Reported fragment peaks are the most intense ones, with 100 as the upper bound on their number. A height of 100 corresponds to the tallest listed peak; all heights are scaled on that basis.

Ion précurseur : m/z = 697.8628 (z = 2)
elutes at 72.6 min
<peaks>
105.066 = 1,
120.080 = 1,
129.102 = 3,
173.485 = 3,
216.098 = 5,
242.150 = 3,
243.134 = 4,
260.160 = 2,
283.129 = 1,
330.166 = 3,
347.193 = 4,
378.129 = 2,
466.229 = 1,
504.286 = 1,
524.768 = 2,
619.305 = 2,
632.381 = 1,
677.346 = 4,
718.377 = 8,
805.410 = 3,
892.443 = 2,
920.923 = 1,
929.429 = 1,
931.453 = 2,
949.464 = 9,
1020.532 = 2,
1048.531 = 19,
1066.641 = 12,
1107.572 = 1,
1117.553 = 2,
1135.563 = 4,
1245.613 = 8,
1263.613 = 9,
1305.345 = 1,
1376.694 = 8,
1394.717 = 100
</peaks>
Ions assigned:
260.160: y2
347.193: y3
677.346: y7
504.286: b4
619.305: b5
718.377: b6
805.410: b7
892.443: b8
949.464: b9
1048.531: b10
524.768: b10++
1135.563: b11
1263.613: b12
242.150: y2-H2O
243.134: y2-NH3
330.166: y3-NH3
931.453: b9-H2O
466.229: b9-H2O++
1117.553: b11-H2O
1245.613: b12-H2O
1020.532: a10
1107.572: a11
1394.717: parent
378.129: internal-FDD
120.080: imm. F
Candidate peptides:
#1 KIFDDVSSGVSQL (near certain)
Elemental formula: C61H99N15O22 | Calculated mass: 1393.7089 Da | Bond coverage: 9 of 12 | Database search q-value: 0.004 | Organism: Homo sapiens | Precursor neutral mass: 1393.711 Da | Residues whose order the peaks leave open: K1-D4

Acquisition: The sample is from Homo sapiens. Conditions of this sample: run type: fraction series; strain: SK-N-MC expressing HLA-A*02:01; material: cells; health: Ewing sarcoma; treatment: untreated; extract: HLA class I peptides (bb7.2 immunoprecipitation); fraction: 1. Undigested sample; no protease applied. Recorded on Orbitrap Fusion.